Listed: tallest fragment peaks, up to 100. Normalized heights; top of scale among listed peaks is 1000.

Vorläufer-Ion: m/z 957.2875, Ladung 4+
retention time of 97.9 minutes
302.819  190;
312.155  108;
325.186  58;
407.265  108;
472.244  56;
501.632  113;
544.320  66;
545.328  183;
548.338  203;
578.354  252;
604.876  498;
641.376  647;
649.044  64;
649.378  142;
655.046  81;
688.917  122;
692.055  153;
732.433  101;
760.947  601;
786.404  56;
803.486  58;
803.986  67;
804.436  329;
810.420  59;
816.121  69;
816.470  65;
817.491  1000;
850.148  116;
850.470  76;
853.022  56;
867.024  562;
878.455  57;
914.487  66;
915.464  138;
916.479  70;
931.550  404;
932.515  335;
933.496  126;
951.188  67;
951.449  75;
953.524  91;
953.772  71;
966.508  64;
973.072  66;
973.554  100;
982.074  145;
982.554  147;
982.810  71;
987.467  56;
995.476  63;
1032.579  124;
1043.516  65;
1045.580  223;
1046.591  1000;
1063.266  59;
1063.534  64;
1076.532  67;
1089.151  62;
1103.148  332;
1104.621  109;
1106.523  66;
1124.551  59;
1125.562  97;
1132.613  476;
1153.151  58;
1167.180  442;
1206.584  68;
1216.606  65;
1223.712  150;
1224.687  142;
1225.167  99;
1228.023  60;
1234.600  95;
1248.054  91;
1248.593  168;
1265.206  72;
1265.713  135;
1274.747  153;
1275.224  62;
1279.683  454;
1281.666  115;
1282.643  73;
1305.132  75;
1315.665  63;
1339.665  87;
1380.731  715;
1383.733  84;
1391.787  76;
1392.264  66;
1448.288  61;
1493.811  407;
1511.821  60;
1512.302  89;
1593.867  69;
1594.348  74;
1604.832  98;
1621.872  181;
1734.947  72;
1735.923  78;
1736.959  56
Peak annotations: 407.265 y3 | 544.320 y4 | 641.376 y5 | 804.436 y6 | 932.515 y7 | 1045.580 y8 | 1132.613 y9 | 1279.683 y10 | 1380.731 y11 | 1493.811 y12 | 1621.872 y13 | 1734.947 y14 | 548.338 b9(2+) | 604.876 b10(2+) | 688.917 b12(2+) | 732.433 b13(2+) | 760.947 b14(2+) | 817.491 b15(2+) | 545.328 b15(3+) | 867.024 b16(2+) | 578.354 b16(3+) | 931.550 b17(2+) | 982.074 b18(2+) | 655.046 b18(3+) | 1046.591 b19(2+) | 1103.148 b20(2+) | 1167.180 b21(2+) | 1223.712 b22(2+) | 1511.821 b27(2+) | 915.464 y7-NH3 | 1604.832 y13-NH3 | 973.072 b18-H2O(2+) | 973.554 b18-NH3(2+) | 1265.206 b23-H2O(2+) | 1265.713 b23-NH3(2+)
Interpretation: RILRSNEIILPASGLVETELQLTFSLQYPHFLK
Estimated confidence: secure, 99%
Mods: none; Precursor mass error: +0.4 ppm; Bonds covered: 21 of 32; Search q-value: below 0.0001; Protein match: Phosphofurin acidic cluster sorting protein 1 (Pacs1, Q8K212); Protein's organism: Mus musculus; Measured neutral mass: 3825.121 Da

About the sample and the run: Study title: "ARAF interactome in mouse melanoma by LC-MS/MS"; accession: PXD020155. Organism: Mus musculus. Proteins were proteolysed with trypsin. Tandem mass spectra were obtained on Q Exactive HF-X by means of HCD fragmentation.